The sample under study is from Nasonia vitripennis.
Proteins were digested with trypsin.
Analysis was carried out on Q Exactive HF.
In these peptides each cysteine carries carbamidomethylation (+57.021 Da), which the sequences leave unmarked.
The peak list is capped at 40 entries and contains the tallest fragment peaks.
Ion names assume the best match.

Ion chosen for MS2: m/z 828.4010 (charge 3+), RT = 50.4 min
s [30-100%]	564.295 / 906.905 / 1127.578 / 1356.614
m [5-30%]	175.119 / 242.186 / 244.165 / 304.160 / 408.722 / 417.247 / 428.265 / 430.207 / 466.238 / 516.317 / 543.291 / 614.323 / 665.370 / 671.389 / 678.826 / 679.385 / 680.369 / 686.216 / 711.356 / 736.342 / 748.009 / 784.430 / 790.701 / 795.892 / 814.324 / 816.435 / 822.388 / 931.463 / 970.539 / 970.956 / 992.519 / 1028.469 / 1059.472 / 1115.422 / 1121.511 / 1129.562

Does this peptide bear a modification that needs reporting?
No, there is none to report.

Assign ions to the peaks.
y1 +R = 175.12, y2 +E = 304.16, y3 +I = 417.25, y4 +V = 516.32, y5 +Y = 679.39, y6 +H = 816.44, y6^2 = 408.72, y7 +D = 931.46, y7^2 = 466.24, y9 +PV = 1127.58, y9^2 = 564.30, y12^2 +GGD = 678.83, y13^2 +D = 736.34, y16^2 +PED = 906.91, y17^2 +K = 970.96, y18^2 +D = 1028.47, y19^2 +W = 1121.51, y19^3 = 748.01, y20^3 +K = 790.70, b2 +LK = 242.19, b3 +W = 428.27, b4 +D = 543.29, b5 +K = 671.39, b12 = 1356.61, precursor-H2O^3 = 822.39, internal KWD = 430.21

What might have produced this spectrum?
LKWDKPEDDGGDPVDHYVIER (prob. 0.99)